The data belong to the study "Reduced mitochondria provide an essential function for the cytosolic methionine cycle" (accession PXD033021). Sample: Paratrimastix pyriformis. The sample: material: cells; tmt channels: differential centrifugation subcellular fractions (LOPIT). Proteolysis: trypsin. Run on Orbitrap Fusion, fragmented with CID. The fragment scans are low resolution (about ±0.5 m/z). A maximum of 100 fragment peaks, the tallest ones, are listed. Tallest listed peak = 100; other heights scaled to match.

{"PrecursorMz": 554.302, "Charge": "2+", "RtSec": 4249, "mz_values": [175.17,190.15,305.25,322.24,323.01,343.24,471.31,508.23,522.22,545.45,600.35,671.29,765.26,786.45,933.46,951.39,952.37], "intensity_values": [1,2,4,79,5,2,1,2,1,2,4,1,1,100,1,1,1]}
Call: (+229.16)-LQEADFR (confidence 0.99)
Mods: a TMT 6/10/11-plex tag on the N-terminus; Elemental formula: C46[13C]4H79N12[15N]O15; Calculated mass: 1106.5923 Da; Explained intensity: 94%; Cleavages seen: 5 of 6; Protein: Methionine synthase (PAPYR_5128, A0ABQ8UIL1); Protein's organism: Paratrimastix pyriformis; Order not fixed by the main ion series: A4-D5
Annotated peaks: 786.45 is b5, 322.24 is y2, 305.25 is y2-NH3, 600.35 is b3, 545.45 is precursor-H2O++, 508.23 is y4, 343.24 is b1, 175.17 is y1, 933.46 is b6, 471.31 is b2